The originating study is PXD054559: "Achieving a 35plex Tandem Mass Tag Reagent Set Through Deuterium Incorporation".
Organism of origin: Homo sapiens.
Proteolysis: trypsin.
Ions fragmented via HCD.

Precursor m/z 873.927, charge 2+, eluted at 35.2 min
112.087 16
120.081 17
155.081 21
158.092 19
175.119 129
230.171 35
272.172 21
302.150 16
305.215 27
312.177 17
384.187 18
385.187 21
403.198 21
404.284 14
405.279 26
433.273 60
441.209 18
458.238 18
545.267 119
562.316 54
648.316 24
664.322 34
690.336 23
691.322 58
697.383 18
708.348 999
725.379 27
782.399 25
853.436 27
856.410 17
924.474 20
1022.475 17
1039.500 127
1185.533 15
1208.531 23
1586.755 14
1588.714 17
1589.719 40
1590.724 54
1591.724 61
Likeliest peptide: (+304.21)-QEYGAADPGFTMR (confident, 99%)
Modified residues: a TMTpro tag on the N-terminus
Chemical formula: C70[13C]7H116N18[15N]2O24S
Monoisotopic mass: 1745.8368 Da
Explained intensity: 76%
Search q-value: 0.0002
Source protein: Leucine-rich repeat and calponin homology domain-containing protein 2 (LRCH2, Q5VUJ6)
Residues: 624-636
Organism: Homo sapiens
Residues whose order the peaks leave open: P8-M12
What each peak is:
112.087 16 imm. R-NH3
120.081 17 imm. F
155.081 21 internal-PG
158.092 19 y1-NH3
175.119 129 y1
230.171 35 n/a
272.172 21 n/a
302.150 16 internal-PGF
305.215 27 cleaved tag
312.177 17 n/a
384.187 18 n/a
385.187 21 n/a
403.198 21 internal-PGFT
404.284 14 n/a
405.279 26 a1
433.273 60 b1
441.209 18 n/a
458.238 18 n/a
545.267 119 n/a
562.316 54 b2
648.316 24 n/a
664.322 34 n/a
690.336 23 y6-H2O
691.322 58 y6-NH3
697.383 18 a3
708.348 999 y6
725.379 27 b3
782.399 25 b4
853.436 27 b5
856.410 17 n/a
924.474 20 b6
1022.475 17 y10
1039.500 127 b7
1185.533 15 y11
1208.531 23 n/a
1586.755 14 n/a
1588.714 17 n/a
1589.719 40 n/a
1590.724 54 n/a
1591.724 61 n/a